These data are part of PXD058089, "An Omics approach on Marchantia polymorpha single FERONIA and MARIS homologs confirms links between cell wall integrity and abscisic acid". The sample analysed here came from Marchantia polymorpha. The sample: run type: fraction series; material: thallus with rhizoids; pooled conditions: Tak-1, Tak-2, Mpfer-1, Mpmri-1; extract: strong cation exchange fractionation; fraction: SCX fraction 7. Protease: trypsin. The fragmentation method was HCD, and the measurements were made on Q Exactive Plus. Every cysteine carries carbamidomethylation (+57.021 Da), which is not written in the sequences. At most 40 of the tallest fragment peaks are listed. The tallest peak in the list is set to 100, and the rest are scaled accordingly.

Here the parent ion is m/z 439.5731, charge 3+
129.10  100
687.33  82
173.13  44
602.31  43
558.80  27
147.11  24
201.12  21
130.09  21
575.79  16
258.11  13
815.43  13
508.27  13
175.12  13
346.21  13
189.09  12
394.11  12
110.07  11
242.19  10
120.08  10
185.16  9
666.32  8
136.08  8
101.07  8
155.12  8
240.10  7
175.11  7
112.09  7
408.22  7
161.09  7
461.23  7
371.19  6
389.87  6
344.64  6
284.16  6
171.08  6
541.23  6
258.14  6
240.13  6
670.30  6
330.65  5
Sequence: LSTSLKPEDAQK (near certain)
Modified residues: none | Formula: C56H97N15O21 | Calculated monoisotopic mass: 1315.6983 Da | Cleavages seen: 8 of 11 | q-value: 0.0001 | Precursor neutral mass: 1315.697 Da | Order not fixed by the main ion series: S4-L5, P7-E8, A10-Q11
Interpreted peaks:
- immonium Q, 101.07
- y_1-H2O+, 129.10
- y_1-NH3+, 130.09
- y_1+, 147.11
- int. ST-CO, 161.09
- int. ST-H2O, 171.08
- a_2+, 173.13
- int. ST, 189.09
- b_2+, 201.12
- int. LK, 242.19
- y_2-NH3+, 258.14
- b_3-H2O+, 284.16
- y_3+, 346.21
- b_4-H2O+, 371.19
- y_7++, 408.22
- y_4+, 461.23
- y_9++, 508.27
- int. PEDAQ, 541.23
- y_10++, 558.80
- y_11++, 602.31
- y_6-NH3+, 670.30
- y_6+, 687.33
- y_7+, 815.43